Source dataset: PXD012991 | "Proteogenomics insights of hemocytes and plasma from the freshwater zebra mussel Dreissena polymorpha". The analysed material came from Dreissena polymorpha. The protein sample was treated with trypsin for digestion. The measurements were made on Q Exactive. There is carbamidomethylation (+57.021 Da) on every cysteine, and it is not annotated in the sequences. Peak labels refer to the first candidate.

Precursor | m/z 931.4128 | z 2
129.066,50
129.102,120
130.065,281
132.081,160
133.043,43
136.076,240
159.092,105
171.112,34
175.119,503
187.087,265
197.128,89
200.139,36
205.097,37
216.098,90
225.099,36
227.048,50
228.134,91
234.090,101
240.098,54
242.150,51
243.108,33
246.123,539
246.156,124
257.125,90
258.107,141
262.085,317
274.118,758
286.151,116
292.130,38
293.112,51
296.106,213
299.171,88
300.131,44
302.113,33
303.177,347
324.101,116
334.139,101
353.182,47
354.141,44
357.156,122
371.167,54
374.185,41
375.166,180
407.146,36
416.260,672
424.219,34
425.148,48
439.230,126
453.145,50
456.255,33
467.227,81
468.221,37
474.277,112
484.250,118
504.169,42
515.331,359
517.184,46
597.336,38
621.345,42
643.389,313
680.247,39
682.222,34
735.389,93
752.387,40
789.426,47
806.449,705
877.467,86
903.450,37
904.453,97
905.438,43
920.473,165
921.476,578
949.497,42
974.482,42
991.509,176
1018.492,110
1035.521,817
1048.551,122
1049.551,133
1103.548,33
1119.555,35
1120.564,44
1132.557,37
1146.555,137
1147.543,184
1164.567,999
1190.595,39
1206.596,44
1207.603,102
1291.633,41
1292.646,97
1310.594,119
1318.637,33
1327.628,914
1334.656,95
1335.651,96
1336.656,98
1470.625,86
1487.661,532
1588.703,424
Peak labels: 175.12 -> y1 +R, 303.18 -> y2 +Q, 416.26 -> y3 +L, 515.33 -> y4 +V, 643.39 -> y5 +Q, 806.45 -> y6 +Y, 921.48 -> y7 +D, 1035.52 -> y8 +N, 1164.57 -> y9 +E, 1327.63 -> y10 +Y, 1487.66 -> y11 +C, 1588.70 -> y12 +T, 274.12 -> b2 +SW, 375.17 -> b3 +T, 286.15 -> y2-NH3, 789.43 -> y6-NH3, 904.45 -> y7-NH3, 1018.49 -> y8-NH3, 1146.56 -> y9-H2O, 1147.54 -> y9-NH3, 1310.59 -> y10-NH3, 1470.63 -> y11-NH3, 357.16 -> b3-H2O, 517.18 -> b4-H2O, 680.25 -> b5-H2O, 246.12 -> a2, 200.14 -> QV-CO internal, 228.13 -> QV internal, 234.09 -> TC-CO internal, 242.15 -> LQ internal, 262.09 -> TC internal, 292.13 -> YQ internal, 293.11 -> YE internal, 296.11 -> CY-CO internal, 324.10 -> CY internal, 425.15 -> TCY internal, 453.15 -> CYE internal, 133.04 -> immonium C(cam), 136.08 -> immonium Y, 159.09 -> immonium W
Peptide candidates:
* SWTCYENDYQVLQR (prob. 99%)
Modified residues: only the fixed ones | Molecular formula: C81H116N22O27S | Calculated monoisotopic mass: 1860.8101 Da | Bond coverage: 12 of 13 | From protein: Uncharacterized protein (DPMN_025889, A0A9D4LS72) | Position in protein: 28-41 | Protein's organism: Dreissena polymorpha | Observed mass: 1860.811 Da | Residues the ladder does not order: S1-W2